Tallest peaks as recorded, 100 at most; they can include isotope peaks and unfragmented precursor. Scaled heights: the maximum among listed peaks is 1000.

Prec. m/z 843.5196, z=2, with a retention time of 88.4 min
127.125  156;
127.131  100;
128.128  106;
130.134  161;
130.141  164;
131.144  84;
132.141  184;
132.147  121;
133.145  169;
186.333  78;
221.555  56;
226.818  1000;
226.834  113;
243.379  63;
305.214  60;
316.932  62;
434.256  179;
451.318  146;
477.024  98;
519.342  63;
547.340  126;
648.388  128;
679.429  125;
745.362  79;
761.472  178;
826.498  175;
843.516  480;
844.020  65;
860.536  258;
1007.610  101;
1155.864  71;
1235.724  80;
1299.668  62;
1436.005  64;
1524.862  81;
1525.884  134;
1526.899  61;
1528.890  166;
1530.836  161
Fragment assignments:
- 451.318: y1
- 679.429: y3
- 826.498: y4
- 434.256: b1
- 547.340: b2
- 648.388: b3
- 761.472: b4
- 860.536: b5
- 1007.610: b6
- 1235.724: b8
- 519.342: a2
- 843.516: p(2+)
- 305.214: intact tag
- 127.125: reporter
- 127.131: reporter
- 128.128: reporter
- 130.134: reporter
- 130.141: reporter
- 131.144: reporter
- 132.141: reporter
- 132.147: reporter
- 133.145: reporter
- 844.020: p(2+) 13C
Call: (tmtpro)-ELTLVFLDK(tmtpro)
Match confidence: 0.99
Other candidates: none
Modifications: a TMTpro tag on the N-terminus and a TMTpro tag on K9
Molecular formula: C67[13C]14H134N12[15N]4O21
Calculated mass: 1685.0261 Da
Error: -0.8 ppm
Explained intensity: 59%
Bonds covered: 7 of 8
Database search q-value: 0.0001
Source protein: Endoribonuclease YbeY (ybeY, Q6MMY3)
Residues: 43-51
Measured neutral mass: 1685.025 Da
Order taken from the database: L7-D8

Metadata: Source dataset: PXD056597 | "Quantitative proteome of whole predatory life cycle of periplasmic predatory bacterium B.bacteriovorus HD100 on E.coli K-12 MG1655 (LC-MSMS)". The origin of the sample is Bdellovibrio bacteriovorus HD100. Experimental condition: strain: HD100 and K-12 MG1655; material: cell pellet; genotype: wild type; medium: Ca/HEPES buffer. Cleavage enzyme: trypsin. Recorded on Orbitrap Fusion Lumos.